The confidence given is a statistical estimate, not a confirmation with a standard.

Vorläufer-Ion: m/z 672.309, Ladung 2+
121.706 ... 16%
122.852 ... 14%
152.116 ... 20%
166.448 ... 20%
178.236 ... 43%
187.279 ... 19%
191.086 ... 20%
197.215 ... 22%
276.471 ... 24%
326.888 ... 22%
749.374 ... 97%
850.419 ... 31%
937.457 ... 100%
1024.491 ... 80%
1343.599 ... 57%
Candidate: MSTSSTSSNNSIK
Certainty: very likely, 90%
Theoretical neutral mass: 1342.6035 Da
From protein: Chromatin modification-related protein MEAF6 (LOC113502541, A0A7E5WHW8)
Position in protein: 252-264
Protein's organism: Trichoplusia ni
Precursor neutral mass: 1342.603 Da
Order not shown by the fragments: M1-T3, S7-K13
Fragment ions:
191.086 a2
749.374 y7
850.419 y8
937.457 y9
1024.491 y10

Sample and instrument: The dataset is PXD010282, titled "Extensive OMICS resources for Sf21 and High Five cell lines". Species listed for the study: Spodoptera frugiperda and Trichoplusia ni. Experimental condition: strain: High Five; material: cells; extract: tryptic peptides, high pH reversed-phase prefractionated; method: MaxQuant Andromeda peak list, HCD FTMS. Proteolytic enzyme: trypsin. The software merged each recognised isotope cluster into one peak at charge 1.